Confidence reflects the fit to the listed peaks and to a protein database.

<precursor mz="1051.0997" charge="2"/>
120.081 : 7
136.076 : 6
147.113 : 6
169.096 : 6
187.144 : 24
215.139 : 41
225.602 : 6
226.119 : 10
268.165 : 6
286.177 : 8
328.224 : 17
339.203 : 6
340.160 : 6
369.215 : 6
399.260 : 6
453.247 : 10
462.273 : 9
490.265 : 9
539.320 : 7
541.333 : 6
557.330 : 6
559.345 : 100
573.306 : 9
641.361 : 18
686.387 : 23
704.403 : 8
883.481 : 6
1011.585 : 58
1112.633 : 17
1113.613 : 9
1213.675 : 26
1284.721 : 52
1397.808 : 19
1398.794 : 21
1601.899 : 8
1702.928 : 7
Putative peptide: TIIATGFIATTPQNIPTTLK, 0.99
Mods: none
Monoisotopic mass: 2100.1831 Da
Mass error: +0.9 ppm
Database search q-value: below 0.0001
Taxon: Solanum lycopersicum
Observed mass: 2100.185 Da
Order not fixed by the main ion series: T1-I2, P12-I15, P16-L19
Peak annotations: y5 = 559.35 | y9 = 1011.59 | y12 = 1284.72 | b2 = 215.14 | y11 = 1213.68 | a2 = 187.14 | b7-H2O = 686.39 | y13 = 1397.81 | b3 = 328.22 | y10 = 1112.63 | internal PQNI = 453.25 | internal PQ = 226.12 | y15 = 1601.90 | b7 = 704.40 | internal IAT = 286.18 | b6-H2O = 539.32 | y16 = 1702.93 | imm. F = 120.08 | b6 = 557.33 | b4 = 399.26 | internal IAT-H2O = 268.17 | y5-H2O = 541.33 | y1 = 147.11 | internal PQN = 340.16

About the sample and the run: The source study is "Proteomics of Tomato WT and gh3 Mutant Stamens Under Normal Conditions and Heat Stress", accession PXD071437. The sample was obtained from Solanum lycopersicum. The sample was digested using trypsin. Spectrometer: Q Exactive.